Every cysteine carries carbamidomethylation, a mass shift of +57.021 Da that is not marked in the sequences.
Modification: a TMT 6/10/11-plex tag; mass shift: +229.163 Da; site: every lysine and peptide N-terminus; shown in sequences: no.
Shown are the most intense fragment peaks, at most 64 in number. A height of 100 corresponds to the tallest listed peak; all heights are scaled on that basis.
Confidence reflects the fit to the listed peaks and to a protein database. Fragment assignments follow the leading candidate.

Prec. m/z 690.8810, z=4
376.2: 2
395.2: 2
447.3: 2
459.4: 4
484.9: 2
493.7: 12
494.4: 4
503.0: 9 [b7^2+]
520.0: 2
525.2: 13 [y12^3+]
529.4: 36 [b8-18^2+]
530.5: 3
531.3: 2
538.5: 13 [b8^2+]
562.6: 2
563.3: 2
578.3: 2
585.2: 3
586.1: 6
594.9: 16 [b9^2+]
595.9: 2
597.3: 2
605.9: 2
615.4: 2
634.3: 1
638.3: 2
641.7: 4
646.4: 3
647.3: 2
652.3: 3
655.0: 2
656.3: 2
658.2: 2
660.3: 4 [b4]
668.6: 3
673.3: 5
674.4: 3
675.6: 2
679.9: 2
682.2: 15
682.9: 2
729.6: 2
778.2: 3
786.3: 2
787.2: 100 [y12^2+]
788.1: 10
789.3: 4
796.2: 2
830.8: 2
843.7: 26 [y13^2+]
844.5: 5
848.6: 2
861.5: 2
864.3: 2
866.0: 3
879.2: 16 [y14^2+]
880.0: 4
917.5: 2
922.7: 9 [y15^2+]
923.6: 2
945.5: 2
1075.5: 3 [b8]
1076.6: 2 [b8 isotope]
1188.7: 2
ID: EATEEQSALPTLMSVMLAKPR 90%
Chemical formula: C114[13C]8H208N28[15N]2O37S2
Matched intensity: 61%
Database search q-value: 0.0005
Order not shown by the fragments: E1-E4, E5-Q6, P10-R21

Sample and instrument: The biological source of the sample is Homo sapiens. Sample conditions: fraction: 2. Proteins were cut into peptides with trypsin. Instrument used: Orbitrap Fusion Lumos. Fragmentation used: CID. Low-resolution MS/MS; allow 0.5 m/z on fragment masses.